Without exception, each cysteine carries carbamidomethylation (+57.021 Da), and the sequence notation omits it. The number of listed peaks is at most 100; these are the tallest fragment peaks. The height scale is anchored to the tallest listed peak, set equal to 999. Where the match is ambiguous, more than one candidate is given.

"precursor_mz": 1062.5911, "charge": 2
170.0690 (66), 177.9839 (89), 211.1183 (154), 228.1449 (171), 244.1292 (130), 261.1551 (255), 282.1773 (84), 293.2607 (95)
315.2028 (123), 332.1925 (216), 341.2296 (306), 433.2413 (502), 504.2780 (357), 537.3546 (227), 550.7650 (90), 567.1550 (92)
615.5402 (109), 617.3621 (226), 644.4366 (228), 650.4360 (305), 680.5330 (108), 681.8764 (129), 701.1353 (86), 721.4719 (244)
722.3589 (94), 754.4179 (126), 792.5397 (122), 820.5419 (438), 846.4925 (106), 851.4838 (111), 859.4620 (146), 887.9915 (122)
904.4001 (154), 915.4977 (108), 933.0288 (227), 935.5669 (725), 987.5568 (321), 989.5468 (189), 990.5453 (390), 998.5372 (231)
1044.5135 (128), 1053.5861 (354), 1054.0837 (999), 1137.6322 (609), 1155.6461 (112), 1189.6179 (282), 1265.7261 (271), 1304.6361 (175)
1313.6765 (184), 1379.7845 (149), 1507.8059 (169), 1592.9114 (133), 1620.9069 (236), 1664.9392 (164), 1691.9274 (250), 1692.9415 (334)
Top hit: ARIPVIAVDSDKNQLATANK
Reliability: 99%
Mods: none
Formula: C91H158N28O30
Theoretical neutral mass: 2123.1699 Da
Intensity explained: 73%
Bond coverage: 15 of 19
From protein: Peroxisomal bifunctional enzyme (EHHADH, Q08426)
Residues: 319-338
Protein's organism: Homo sapiens
Order not fixed by the main ion series: A1-R2, P4-V5, S10-D11, N13-Q14
Ion assignments: 211.12 b2-NH3 | 228.14 b2 | 244.13 y2-NH3 | 261.16 y2 | 332.19 y3 | 341.23 b3 | 433.24 y4 | 504.28 y5 | 537.35 b5 | 617.36 y6 | 650.44 b6 | 681.88 b13-NH3++ | 721.47 b7 | 754.42 b14++ | 820.54 b8 | 859.46 y8 | 887.99 b17-H2O++ | 935.57 b9 | 987.56 y9 | 989.55 b19++ | 1053.59 precursor-H2O++ | 1054.08 precursor-NH3++ | 1137.63 b11 | 1189.62 y11 | 1265.73 b12 | 1304.64 y12 | 1507.81 b14 | 1592.91 a15 | 1620.91 b15 | 1691.93 b16 | 1692.94 b16 isotope

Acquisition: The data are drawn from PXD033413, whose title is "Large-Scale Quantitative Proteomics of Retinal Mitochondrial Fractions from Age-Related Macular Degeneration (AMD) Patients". Taxon: Homo sapiens. Recorded for this sample: material: retinal pigment epithelium, organelle-enriched fraction; clinical group: no AMD (Minnesota Grading System stage 1). Enzyme used for proteolysis: trypsin. The spectra were recorded on Orbitrap Fusion Lumos.